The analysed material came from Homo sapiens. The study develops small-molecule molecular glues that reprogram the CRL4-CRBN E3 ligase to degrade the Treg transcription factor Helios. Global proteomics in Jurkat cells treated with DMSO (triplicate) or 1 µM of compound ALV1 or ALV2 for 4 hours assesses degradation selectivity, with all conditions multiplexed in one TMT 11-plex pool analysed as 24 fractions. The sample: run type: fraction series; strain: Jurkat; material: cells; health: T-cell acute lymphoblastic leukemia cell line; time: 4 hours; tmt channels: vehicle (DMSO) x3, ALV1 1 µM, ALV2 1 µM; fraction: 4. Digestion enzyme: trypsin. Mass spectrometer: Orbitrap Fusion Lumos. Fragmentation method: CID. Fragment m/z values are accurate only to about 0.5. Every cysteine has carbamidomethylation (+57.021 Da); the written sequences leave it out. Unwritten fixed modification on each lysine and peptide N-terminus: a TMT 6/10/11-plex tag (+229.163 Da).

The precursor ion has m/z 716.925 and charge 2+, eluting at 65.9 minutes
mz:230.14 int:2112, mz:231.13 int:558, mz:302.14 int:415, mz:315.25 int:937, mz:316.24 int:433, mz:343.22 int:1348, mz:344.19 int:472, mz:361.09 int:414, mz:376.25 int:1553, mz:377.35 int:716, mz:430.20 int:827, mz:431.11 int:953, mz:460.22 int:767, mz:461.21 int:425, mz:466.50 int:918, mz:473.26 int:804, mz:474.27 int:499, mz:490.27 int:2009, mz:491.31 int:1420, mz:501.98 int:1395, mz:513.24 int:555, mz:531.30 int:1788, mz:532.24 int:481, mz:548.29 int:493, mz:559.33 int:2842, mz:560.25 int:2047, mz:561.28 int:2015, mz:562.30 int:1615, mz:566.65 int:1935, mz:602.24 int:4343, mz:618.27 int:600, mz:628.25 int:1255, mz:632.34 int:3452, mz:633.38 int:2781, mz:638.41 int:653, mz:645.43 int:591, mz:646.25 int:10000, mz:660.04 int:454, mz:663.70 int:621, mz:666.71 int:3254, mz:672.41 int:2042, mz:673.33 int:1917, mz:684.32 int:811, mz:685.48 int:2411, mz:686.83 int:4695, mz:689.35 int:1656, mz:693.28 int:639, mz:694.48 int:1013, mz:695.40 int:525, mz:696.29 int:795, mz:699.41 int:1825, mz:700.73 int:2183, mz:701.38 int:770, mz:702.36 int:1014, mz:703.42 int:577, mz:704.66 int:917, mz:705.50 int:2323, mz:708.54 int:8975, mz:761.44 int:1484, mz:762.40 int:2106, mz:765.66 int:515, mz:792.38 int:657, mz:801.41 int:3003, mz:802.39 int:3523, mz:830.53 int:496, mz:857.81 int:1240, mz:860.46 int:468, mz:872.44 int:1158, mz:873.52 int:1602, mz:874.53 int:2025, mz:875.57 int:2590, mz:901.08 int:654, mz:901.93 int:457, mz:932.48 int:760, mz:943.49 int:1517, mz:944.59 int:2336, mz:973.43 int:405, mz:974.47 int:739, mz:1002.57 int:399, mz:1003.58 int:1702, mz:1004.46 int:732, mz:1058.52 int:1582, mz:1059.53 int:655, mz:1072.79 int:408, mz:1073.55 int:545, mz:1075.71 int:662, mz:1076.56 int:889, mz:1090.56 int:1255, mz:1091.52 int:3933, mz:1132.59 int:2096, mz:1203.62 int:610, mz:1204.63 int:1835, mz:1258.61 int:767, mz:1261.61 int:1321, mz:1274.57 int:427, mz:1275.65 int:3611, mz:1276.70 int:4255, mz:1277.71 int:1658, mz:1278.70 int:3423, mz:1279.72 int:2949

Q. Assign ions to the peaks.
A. 376.25: y1 | 490.27: y2 | 632.34: y4 | 761.44: y5 | 874.53: y6 | 1003.58: y7 | 1090.56: y8 | 343.22: b1 | 430.20: b2 | 559.33: b3 | 672.41: b4 | 801.41: b5 | 872.44: b6 | 943.49: b7 | 473.26: y2-NH3 | 1073.55: y8-NH3 | 315.25: a1 | 531.30: a3 | 1004.46: y7 iso1

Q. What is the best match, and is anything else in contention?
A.
1. LSELEAANK (confidence 99%)

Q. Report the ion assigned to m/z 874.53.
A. What appears at m/z 874.53 is y6, namely the last 6 residues (LEAANK), charge 1+.

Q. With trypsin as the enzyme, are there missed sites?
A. Zero.